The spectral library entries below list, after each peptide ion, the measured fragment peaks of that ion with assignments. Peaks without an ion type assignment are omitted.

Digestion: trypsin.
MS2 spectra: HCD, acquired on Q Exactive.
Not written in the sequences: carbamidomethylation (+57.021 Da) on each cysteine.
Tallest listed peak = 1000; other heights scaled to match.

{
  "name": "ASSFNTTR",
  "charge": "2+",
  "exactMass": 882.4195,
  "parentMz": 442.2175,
  "mzs": [812.382, 794.370, 725.357, 638.326, 621.293, 491.257, 474.230, 473.246, 377.214, 354.178, 319.666, 276.167, 262.119, 246.108, 235.108, 234.125, 228.097, 207.112, 175.119, 175.069, 159.076, 158.092, 157.060, 147.076, 141.066, 131.081, 120.081, 112.087, 87.056, 74.061],
  "intensities": [67, 41, 775, 504, 40, 1000, 197, 70, 368, 188, 59, 120, 43, 40, 93, 33, 327, 553, 471, 43, 606, 145, 35, 131, 70, 752, 457, 73, 76, 199],
  "assignment": ["y7", "y7-H2O", "y6", "y5", "y5-NH3", "y4", "y4-NH3", "y4-H2O", "y3", "y6-H2O 2+", "y5 2+", "y2", "FN internal", "b3", "SF internal", "FN-CO internal", "b3-H2O", "SF-CO internal", "y1", "SS internal", "b2", "y1-NH3", "SS-H2O internal", "SS-CO internal", "b2-H2O", "a2", "Imm-F", "Imm-R-NH3", "Imm-N", "Imm-T"]
}
Estimated confidence: 99%

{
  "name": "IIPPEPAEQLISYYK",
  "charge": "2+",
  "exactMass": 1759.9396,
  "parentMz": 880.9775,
  "mzs": [1534.778, 1437.725, 1211.630, 1185.666, 1184.666, 975.520, 767.893, 759.385, 719.369, 673.351, 606.321, 560.270, 473.241, 371.194, 324.155, 310.176, 292.167, 242.150, 227.175, 227.102, 214.154, 211.144, 201.123, 199.180, 199.108, 147.113, 136.076, 130.086, 129.102],
  "intensities": [39, 32, 66, 20, 17, 19, 1000, 11, 38, 14, 32, 32, 16, 15, 58, 41, 12, 15, 42, 19, 15, 13, 14, 59, 12, 53, 76, 27, 34],
  "assignment": ["y13", "y12", "y10", "b11-NH3 iso1", "b11-NH3", "b9", "y13 2+", "y13-NH3 2+", "y12 2+", "y5", "y10 2+", "y4", "y3", "EQL internal", "PPE internal", "y2", "y2-H2O", "QL internal", "b2", "PE internal", "QL-CO internal", "IP internal", "IS internal", "a2", "PE-CO internal", "y1", "Imm-Y", "y1-NH3", "y1-H2O"]
}
Estimated confidence: 99%

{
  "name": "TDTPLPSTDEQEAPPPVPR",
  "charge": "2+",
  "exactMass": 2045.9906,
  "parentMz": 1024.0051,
  "mzs": [1729.895, 1632.831, 1519.738, 1501.712, 1422.690, 1385.609, 1367.609, 1335.655, 1234.608, 1119.574, 1015.498, 1015.000, 990.541, 915.958, 906.963, 865.445, 862.482, 760.372, 751.371, 733.436, 703.335, 694.352, 662.398, 565.347, 528.265, 510.257, 468.293, 415.181, 397.172, 318.129, 312.192, 300.119, 294.182, 272.171, 217.082, 211.144, 183.149, 175.119],
  "intensities": [81, 56, 1000, 48, 74, 91, 92, 67, 81, 67, 108, 57, 64, 106, 65, 298, 65, 611, 25, 153, 48, 26, 919, 158, 202, 145, 52, 86, 74, 98, 53, 24, 46, 254, 90, 92, 123, 137],
  "assignment": ["y16", "y15", "y14", "y14-H2O", "y13", "b13", "b13-H2O", "y12", "y11", "y10", "precursor-NH3 2+", "precursor-H2O 2+", "y9", "y17 2+", "y17-H2O 2+", "y16 2+", "y8", "y14 2+", "y14-H2O 2+", "y7", "y13-NH3 2+", "b7-H2O", "y6", "y5", "b5", "b5-H2O", "y4", "b4", "b4-H2O", "b3", "TPL internal", "b3-H2O", "PPV internal", "y2", "b2", "PL internal", "PL-CO internal", "y1"]
}
Estimated confidence: 99%

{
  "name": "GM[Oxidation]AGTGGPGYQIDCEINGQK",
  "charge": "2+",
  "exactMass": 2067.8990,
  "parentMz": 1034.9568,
  "mzs": [1736.793, 1635.751, 1578.729, 1521.698, 1504.659, 1424.631, 1367.635, 1204.561, 1187.528, 1076.499, 1026.442, 1025.956, 1002.954, 975.393, 963.419, 932.925, 923.925, 897.400, 888.902, 888.415, 869.399, 868.891, 865.340, 848.392, 847.344, 818.383, 789.859, 761.354, 688.355, 559.316, 548.209, 530.201, 484.216, 473.182, 446.237, 434.169, 427.191, 416.161, 370.173, 332.193, 212.103, 205.064, 147.113],
  "intensities": [63, 538, 425, 1000, 108, 185, 213, 630, 244, 566, 323, 454, 291, 119, 892, 290, 122, 167, 91, 108, 113, 89, 114, 508, 216, 248, 214, 522, 148, 140, 63, 321, 151, 117, 543, 107, 150, 116, 186, 318, 134, 163, 219],
  "assignment": ["y16", "y15", "y14", "y13", "y13-NH3", "y12", "y11", "y10", "y10-NH3", "y9", "precursor-NH3 2+", "precursor-H2O 2+", "precursor-CH4SO 2+", "b11-H2O", "y8", "y18 2+", "y18-H2O 2+", "y17 2+", "y17-NH3 2+", "y17-H2O 2+", "y16 2+ iso1", "y16 2+", "b10", "y7", "b10-H2O", "y15 2+", "y14 2+", "y13 2+", "y6", "y5", "b7", "b7-H2O", "b7-CH4SO", "b6-H2O", "y4", "b5", "b6-CH4SO", "b5-H2O", "b5-CH4SO", "y3", "b3-CH4SO", "b2", "y1"]
}
Estimated confidence: 99%

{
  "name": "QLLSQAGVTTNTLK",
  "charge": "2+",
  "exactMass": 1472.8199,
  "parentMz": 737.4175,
  "mzs": [1232.684, 1119.601, 1015.540, 904.510, 833.475, 776.448, 728.414, 677.386, 624.340, 576.335, 553.296, 430.229, 425.237, 424.254, 355.234, 338.207, 337.223, 329.182, 242.150, 228.134, 224.139, 214.155, 147.113, 130.087, 129.102],
  "intensities": [586, 774, 192, 786, 788, 130, 1000, 425, 173, 182, 119, 621, 113, 108, 466, 307, 118, 112, 685, 214, 186, 828, 292, 157, 448],
  "assignment": ["y12", "y11", "y10-NH3", "y9", "y8", "y7", "precursor-H2O 2+", "y6", "b6-NH3", "y5", "b5-NH3", "TNTL internal", "b4-NH3", "b4-H2O", "b3", "b3-NH3", "b3-H2O", "LSQ internal", "b2", "AGV internal", "b2-H2O", "a2", "y1", "y1-NH3", "y1-H2O"]
}
Estimated confidence: 99%